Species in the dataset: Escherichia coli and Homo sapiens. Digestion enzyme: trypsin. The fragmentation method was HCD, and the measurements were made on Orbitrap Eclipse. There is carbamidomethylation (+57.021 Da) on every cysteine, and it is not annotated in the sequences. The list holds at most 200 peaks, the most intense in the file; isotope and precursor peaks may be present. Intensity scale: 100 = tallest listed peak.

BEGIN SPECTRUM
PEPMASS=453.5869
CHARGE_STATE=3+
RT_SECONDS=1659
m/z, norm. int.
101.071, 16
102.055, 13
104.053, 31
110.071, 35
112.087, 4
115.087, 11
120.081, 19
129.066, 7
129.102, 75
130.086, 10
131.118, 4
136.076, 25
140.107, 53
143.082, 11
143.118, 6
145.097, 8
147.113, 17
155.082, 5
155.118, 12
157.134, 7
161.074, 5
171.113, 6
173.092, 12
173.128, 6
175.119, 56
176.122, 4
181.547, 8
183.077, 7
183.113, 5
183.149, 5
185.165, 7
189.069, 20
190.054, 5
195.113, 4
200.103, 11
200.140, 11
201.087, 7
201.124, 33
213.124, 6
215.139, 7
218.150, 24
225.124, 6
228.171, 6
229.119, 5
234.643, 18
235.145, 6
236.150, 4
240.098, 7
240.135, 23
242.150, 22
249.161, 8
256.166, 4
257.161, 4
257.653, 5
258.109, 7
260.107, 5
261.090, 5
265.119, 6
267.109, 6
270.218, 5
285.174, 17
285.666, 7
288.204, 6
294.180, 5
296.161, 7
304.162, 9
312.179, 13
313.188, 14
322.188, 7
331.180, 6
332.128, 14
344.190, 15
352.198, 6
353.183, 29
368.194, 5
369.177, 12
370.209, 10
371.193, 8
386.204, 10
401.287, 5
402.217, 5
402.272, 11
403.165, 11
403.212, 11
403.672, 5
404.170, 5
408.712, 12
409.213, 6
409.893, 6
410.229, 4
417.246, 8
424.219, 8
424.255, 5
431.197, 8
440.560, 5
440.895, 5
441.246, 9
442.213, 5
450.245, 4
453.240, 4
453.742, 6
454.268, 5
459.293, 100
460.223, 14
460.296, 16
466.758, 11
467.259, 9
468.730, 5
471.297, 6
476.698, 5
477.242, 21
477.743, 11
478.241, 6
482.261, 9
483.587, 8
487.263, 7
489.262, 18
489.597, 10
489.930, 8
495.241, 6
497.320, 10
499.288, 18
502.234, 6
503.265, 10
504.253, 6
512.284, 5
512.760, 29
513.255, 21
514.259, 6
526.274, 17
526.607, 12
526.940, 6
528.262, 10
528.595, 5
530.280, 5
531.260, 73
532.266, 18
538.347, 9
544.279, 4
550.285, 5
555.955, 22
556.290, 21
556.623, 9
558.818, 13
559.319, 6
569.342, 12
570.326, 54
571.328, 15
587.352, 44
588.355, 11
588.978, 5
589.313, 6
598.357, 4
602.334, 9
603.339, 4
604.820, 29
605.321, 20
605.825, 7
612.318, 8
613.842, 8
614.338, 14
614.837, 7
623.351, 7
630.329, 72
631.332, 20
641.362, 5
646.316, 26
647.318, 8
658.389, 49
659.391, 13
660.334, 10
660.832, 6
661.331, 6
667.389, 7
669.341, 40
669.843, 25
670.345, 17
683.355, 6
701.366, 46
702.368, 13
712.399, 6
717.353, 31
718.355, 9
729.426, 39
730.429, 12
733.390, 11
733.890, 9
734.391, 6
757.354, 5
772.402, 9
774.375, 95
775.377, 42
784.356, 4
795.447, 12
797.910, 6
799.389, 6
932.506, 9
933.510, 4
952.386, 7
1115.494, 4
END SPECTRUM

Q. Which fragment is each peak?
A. 101.071 = Imm-Q; 102.055 = Imm-E; 104.053 = Imm-M; 129.102 = y_1-H2O; 130.086 = y_1-NH3; 147.113 = y_1; 183.113 = b_2-NH3; 200.140 = b_2; 201.124 = y_2-NH3; 218.150 = y_2; 242.150 = int AVA; 285.666 = y_5-NH3++; 294.180 = y_5++; 313.188 = int GK[Propionyl]A; 331.180 = b_3; 332.128 = int AME; 370.209 = int QGK[Propionyl]; 371.193 = int EAVA; 402.272 = y_3; 403.165 = int AMEA; 404.170 = int AMEA 13C; 431.197 = int MEAV; 441.246 = int AQGK[Propionyl]; 442.213 = b_4-H2O; 459.293 = y_4; 460.223 = b_4; 460.296 = y_4 13C; 503.265 = a_5; 513.255 = b_5-H2O; 514.259 = b_5-H2O 13C; 531.260 = b_5; 532.266 = b_5 13C; 570.326 = y_5-NH3; 571.328 = y_5-NH3 13C; 587.352 = y_5; 588.355 = y_5 13C; 602.334 = a_6; 603.339 = a_6 13C; 612.318 = b_6-H2O; 630.329 = b_6; 631.332 = b_6 13C; 641.362 = y_6-NH3; 658.389 = y_6; 659.391 = y_6 13C; 683.355 = b_7-H2O; 701.366 = b_7; 702.368 = b_7 13C; 712.399 = y_7-NH3; 729.426 = y_7; 730.429 = y_7 13C; 772.402 = b_8

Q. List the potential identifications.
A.
- KAMEAVAAQGK[Propionyl]AK (0.90)

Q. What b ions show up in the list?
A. b2, b3, b4, b5, b6, b7 and b8.

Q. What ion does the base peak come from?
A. The ion observed at m/z 459.293 is y_4. It represents the last 4 residues (GKAK), charge 1+.

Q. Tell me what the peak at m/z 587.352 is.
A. You are looking at y_5 at m/z 587.352, which corresponds to the last 5 residues (QGKAK), charge 1+.